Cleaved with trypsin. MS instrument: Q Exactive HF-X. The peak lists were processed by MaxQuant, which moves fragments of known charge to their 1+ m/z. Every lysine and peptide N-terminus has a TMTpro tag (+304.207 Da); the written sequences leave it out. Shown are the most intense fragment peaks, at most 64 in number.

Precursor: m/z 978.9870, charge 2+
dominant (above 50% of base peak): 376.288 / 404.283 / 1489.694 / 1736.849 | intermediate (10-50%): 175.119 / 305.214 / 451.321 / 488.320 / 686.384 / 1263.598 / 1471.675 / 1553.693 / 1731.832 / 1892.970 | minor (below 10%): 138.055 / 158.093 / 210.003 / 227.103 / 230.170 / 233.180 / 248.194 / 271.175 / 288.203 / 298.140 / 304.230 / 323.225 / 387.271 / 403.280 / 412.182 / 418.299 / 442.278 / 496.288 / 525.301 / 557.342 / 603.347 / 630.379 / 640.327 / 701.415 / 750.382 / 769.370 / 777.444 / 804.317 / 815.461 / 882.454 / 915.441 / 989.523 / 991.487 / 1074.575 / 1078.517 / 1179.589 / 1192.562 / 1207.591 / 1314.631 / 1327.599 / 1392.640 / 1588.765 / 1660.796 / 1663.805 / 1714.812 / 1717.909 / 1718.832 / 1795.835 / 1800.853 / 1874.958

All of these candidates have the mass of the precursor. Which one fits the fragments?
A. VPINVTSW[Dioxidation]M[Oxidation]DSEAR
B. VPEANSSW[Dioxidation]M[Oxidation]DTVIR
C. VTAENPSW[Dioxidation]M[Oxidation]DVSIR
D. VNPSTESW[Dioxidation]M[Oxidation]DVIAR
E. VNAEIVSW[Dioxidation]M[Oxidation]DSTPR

Best fit: B
Tally of matched b and y ions: 3 for A, 14 for B, 4 for C, 3 for D and 3 for E.

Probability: 0.90
Peak identities: 158.093 [y1-NH3], 175.119 [y1], 271.175 [y2-NH3], 288.203 [y2], 298.140 [internal PEA], 305.214 [tag ion], 376.288 [a1], 387.271 [y3], 404.283 [b1], 412.182 [internal PEAN], 488.320 [y4], 603.347 [y5], 630.379 [b3], 686.384 [y6-CH4SO], 701.415 [b4], 750.382 [y6], 815.461 [b5], 989.523 [b7], 991.487 [y8-CH4SO], 1078.517 [y9-CH4SO], 1192.562 [y10-CH4SO], 1207.591 [b8], 1263.598 [y11-CH4SO], 1327.599 [y11], 1392.640 [y12-CH4SO], 1489.694 [y13-CH4SO], 1553.693 [y13]